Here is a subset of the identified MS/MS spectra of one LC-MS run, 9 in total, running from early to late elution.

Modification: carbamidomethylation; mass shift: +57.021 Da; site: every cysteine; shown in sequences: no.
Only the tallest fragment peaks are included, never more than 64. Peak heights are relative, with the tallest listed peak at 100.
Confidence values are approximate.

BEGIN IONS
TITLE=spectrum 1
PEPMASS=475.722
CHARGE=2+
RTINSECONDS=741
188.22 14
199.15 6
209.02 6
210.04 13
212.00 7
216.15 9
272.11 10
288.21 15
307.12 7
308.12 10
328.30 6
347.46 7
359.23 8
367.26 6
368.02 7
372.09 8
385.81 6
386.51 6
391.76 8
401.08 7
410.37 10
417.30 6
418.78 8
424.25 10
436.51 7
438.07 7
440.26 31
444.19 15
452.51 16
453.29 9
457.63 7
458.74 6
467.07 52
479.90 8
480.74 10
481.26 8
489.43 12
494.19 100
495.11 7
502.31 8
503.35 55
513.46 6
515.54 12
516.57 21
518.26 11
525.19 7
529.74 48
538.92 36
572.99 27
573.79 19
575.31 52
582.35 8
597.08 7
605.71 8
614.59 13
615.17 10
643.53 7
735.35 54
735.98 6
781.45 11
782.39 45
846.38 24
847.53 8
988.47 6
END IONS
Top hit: NTCGTELR
Est. probability: 99%
Next best: -
Source protein: Ubiquitin carboxyl-terminal hydrolase 34 (Usp34, Q6ZQ93)
Location: 662-669
Precursor neutral mass: 949.429 Da
Order not shown by the fragments: L7-R8
Assignments: 288.21 (y2), 417.30 (y3), 518.26 (y4), 575.31 (y5), 735.35 (y6), 418.78 (y7++), 216.15 (b2), 199.15 (b2-NH3), 188.22 (a2), 467.07 (precursor-H2O++)

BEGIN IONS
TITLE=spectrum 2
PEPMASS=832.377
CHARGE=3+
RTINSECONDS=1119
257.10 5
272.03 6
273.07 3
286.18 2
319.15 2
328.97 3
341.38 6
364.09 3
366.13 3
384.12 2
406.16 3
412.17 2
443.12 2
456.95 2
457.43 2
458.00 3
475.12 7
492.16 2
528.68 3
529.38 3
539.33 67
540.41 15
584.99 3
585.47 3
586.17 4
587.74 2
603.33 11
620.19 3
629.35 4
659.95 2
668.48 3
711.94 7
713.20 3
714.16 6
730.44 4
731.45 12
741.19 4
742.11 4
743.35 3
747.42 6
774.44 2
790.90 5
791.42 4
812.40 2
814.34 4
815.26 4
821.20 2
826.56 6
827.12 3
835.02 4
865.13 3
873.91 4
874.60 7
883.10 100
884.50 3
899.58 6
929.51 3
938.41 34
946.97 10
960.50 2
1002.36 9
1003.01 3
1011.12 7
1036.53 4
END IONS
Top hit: SDSGQQQPSSAGNQSHSASDPGPIR
Est. probability: 90%
Next best: -
Source protein: Transformation/transcription domain-associated protein (Trrap, Q80YV3)
Location: 1974-1998
Precursor neutral mass: 2494.109 Da
Order not shown by the fragments: S1-Q5, P8-S10, A11-S15, A18-D20, P21-R25
Assignments: 539.33 (y5), 812.40 (y8), 899.58 (y9), 1036.53 (y10), 747.42 (y15++), 883.10 (y18++), 946.97 (y19++), 1011.12 (y20++), 603.33 (b6), 731.45 (b7), 1002.36 (b10), 938.41 (y19-H2O++ or y19-NH3++), 540.41 (y5 M+1)

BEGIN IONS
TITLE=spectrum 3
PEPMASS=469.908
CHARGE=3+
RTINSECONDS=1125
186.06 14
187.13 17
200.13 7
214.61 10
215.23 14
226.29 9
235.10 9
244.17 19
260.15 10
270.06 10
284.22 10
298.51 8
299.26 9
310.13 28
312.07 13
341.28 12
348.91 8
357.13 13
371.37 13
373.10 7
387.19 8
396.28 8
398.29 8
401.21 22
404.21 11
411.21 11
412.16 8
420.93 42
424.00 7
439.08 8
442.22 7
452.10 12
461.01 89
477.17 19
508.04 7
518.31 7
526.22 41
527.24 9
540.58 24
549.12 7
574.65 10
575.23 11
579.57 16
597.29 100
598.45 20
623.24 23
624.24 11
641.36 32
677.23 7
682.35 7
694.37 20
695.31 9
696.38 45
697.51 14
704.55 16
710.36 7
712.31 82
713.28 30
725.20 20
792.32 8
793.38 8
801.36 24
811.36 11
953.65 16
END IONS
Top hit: KPNAETAVASEYK
Est. probability: 99%
Next best: -
Source protein: Wings apart-like protein homolog (Wapl, Q65Z40)
Location: 193-205
Precursor neutral mass: 1406.702 Da
Order not shown by the fragments: K1-P2, N3-A4, E5-T6, Y12-K13
Assignments: 310.13 (y2), 439.08 (y3), 526.22 (y4), 597.29 (y5), 299.26 (y5++), 696.38 (y6), 348.91 (y6++), 226.29 (b2), 411.21 (b4), 641.36 (b6), 712.31 (b7), 811.36 (b8), 442.22 (b9++), 694.37 (b7-H2O), 527.24 (y4 M+1), 598.45 (y5 M+1), 695.31 (b7-H2O M+1), 697.51 (y6 M+1), 713.28 (b7 M+1)

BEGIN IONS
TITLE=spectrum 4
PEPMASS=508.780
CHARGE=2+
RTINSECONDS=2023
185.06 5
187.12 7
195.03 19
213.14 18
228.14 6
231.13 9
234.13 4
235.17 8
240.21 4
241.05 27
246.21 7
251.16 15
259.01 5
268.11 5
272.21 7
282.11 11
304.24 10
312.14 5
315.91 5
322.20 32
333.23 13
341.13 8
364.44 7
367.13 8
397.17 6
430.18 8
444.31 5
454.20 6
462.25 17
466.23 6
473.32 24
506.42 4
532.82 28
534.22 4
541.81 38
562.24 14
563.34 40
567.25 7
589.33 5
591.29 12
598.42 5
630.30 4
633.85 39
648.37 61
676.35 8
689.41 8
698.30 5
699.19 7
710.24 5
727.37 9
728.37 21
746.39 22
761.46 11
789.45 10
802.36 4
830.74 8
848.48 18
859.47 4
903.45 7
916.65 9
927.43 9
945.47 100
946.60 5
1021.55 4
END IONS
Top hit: ADPGIPPPPR
Est. probability: 99%
Next best: -
Source protein: Epidermal growth factor receptor kinase substrate 8 (Eps8, Q08509)
Location: 205-214
Precursor neutral mass: 1015.545 Da
Order not shown by the fragments: P3-G4, P9-R10
Assignments: 272.21 (y2), 466.23 (y4), 563.34 (y5), 282.11 (y5++), 676.35 (y6), 945.47 (y9), 473.32 (y9++), 187.12 (b2), 341.13 (b4), 454.20 (b5), 648.37 (b7), 927.43 (y9-H2O), 630.30 (b7-H2O), 727.37 (b8-H2O), 946.60 (y9 M+1)

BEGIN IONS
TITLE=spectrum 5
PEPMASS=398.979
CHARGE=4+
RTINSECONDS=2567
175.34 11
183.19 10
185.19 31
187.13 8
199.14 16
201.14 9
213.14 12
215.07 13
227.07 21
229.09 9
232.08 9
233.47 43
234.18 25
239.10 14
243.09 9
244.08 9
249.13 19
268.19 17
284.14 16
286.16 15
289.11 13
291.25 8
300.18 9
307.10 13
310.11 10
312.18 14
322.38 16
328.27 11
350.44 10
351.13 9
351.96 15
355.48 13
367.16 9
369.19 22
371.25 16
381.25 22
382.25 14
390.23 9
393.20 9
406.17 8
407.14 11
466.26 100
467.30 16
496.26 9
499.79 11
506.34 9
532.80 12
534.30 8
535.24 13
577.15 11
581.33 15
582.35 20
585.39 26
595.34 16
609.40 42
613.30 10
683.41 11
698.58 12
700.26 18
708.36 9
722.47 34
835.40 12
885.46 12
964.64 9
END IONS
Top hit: YLERPLLLEPGHR
Est. probability: 99%
Next best: -
Source protein: Tubulin--tyrosine ligase (Ttl, P38585)
Location: 185-197
Precursor neutral mass: 1591.887 Da
Order not shown by the fragments: Y1-E3, R4-L7, H12-R13
Assignments: 312.18 (y2), 369.19 (y3), 185.19 (y3++), 466.26 (y4), 233.47 (y4++), 595.34 (y5), 708.36 (y6), 406.17 (b3), 885.46 (b7), 499.79 (b8++), 249.13 (a2), 467.30 (y4 M+1)

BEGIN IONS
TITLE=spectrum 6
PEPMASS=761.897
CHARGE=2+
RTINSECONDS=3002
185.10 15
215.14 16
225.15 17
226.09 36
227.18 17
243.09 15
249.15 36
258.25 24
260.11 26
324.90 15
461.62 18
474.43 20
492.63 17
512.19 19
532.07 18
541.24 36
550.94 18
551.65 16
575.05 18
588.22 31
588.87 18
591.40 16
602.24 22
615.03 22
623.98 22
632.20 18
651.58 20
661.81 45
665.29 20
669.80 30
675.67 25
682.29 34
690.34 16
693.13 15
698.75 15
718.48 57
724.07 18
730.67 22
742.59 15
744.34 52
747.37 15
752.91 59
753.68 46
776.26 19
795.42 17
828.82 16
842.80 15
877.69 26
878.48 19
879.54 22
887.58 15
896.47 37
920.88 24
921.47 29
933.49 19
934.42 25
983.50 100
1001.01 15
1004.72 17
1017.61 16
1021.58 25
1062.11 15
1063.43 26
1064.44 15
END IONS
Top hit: SPQNLSHAVEEALK
Est. probability: 90%
Next best: -
Source protein: Symplekin (Sympk, Q80X82)
Location: 1260-1273
Precursor neutral mass: 1521.779 Da
Order not shown by the fragments: Q3-L5, H7-V9, E11-A12, L13-K14
Assignments: 260.11 (y2), 896.47 (y8), 983.50 (y9), 669.80 (y12++), 718.48 (y13++), 185.10 (b2), 934.42 (b9), 1063.43 (b10), 243.09 (y2-NH3), 747.37 (b7-NH3), 512.19 (a5), 752.91 (precursor-H2O++), 1064.44 (b10 M+1)

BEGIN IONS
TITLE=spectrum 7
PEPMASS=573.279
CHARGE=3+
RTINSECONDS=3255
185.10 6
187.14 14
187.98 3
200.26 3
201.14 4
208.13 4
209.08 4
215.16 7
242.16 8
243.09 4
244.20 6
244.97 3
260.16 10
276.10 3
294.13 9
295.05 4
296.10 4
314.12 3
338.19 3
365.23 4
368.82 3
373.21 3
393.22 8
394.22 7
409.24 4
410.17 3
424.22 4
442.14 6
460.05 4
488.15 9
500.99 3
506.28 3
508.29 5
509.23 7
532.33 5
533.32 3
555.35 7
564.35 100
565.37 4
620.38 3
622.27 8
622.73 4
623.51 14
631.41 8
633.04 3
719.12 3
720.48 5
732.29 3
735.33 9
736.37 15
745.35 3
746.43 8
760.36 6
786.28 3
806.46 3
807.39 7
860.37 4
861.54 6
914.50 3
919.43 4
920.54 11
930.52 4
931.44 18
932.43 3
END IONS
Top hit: ALGSEGEAAATEVDLER
Est. probability: 90%
Next best: -
Source protein: STE20-like serine/threonine-protein kinase (Slk, O54988)
Location: 663-679
Precursor neutral mass: 1716.815 Da
Order not shown by the fragments: A1-L2, S4-A9, D14-R17
Assignments: 532.33 (y4), 631.41 (y5), 760.36 (y6), 861.54 (y7), 185.10 (b2), 242.16 (b3), 786.28 (b9)

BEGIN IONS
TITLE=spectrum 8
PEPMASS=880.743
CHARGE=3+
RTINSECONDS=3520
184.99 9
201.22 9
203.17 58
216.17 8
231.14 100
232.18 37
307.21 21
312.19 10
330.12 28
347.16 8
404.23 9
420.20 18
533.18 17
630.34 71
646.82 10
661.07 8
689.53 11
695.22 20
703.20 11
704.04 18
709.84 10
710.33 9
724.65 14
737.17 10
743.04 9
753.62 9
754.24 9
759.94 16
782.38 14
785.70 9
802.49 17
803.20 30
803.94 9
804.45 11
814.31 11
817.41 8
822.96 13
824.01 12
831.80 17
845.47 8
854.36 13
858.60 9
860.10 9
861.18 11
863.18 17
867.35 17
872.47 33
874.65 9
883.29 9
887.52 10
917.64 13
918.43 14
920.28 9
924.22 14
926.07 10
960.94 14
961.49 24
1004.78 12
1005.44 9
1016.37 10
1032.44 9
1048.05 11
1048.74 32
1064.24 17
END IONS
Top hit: TEVTDSSSDDSKPTSADDVGILICK
Est. probability: 99%
Next best: -
Source protein: Bromodomain PHD finger transcription factor (Bptf, A2A654)
Location: 1336-1360
Precursor neutral mass: 2639.207 Da
Order not shown by the fragments: T1-E2, T4-D5, S7-D9, D10-P13, T14-A16, V19-I21, C24-K25
Assignments: 307.21 (y2), 420.20 (y3), 533.18 (y4), 802.49 (y7), 1032.44 (y9), 646.82 (y12++), 860.10 (y16++), 1004.78 (y19++), 1048.05 (y20++), 231.14 (b2), 330.12 (b3), 312.19 (b3-H2O), 203.17 (a2), 917.64 (y17++ or y8)

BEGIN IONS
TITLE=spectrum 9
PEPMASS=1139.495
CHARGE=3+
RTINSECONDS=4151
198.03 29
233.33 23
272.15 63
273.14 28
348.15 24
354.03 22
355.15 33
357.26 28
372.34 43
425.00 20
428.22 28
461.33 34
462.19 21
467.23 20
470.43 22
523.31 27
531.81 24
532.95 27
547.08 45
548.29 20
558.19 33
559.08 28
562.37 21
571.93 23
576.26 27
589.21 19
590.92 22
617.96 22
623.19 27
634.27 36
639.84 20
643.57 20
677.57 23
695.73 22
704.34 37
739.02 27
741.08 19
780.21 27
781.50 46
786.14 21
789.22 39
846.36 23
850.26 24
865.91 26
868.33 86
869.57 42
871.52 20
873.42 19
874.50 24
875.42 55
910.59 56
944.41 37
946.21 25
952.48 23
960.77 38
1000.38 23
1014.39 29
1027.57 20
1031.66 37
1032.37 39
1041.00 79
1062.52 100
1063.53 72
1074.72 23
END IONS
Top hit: SAGCSLCSAGWSLCTAGNVAQTDGHSFSSSTPR
Est. probability: 90%
Next best: -
Source protein: Cyclin-dependent kinase inhibitor 2A (Cdkn2a, P51480)
Location: 124-156
Precursor neutral mass: 3415.463 Da
Order not shown by the fragments: S1-L6, C7-C14, T15-A16, N18-Q21, G24-H25, S29-T31, P32-R33
Assignments: 272.15 (y2), 547.08 (y5), 634.27 (y6), 781.50 (y7), 868.33 (y8), 1062.52 (y10), 531.81 (y10++), 589.21 (y11++), 639.84 (y12++), 846.36 (y16++), 874.50 (y17++), 960.77 (y19++), 576.26 (b6), 198.03 (b3-H2O), 348.15 (a4), 1063.53 (y10 M+1)

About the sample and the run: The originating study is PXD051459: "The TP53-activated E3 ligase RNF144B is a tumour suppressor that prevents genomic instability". The sample was sourced from Mus musculus. The study asks which proteins the TP53 target E3 ubiquitin ligase RNF144B controls during suppression of transformation. Oncogene-expressing (E1A and HRas G12V) mouse embryonic fibroblasts carrying a control shRNA against Renilla luciferase or an shRNA against Rnf144b were compared by label-free steady-state proteomics in three biological replicates each. Recorded for this sample: material: oncogene-expressing (E1A, HRas G12V) mouse embryonic fibroblasts; genotype: Rnf144b knockdown (shRNA); medium: DMEM with 10% FBS. The protease here was trypsin. Mass spectrometer Orbitrap Eclipse, fragmentation HCD. Fragment tolerance: 0.5 m/z.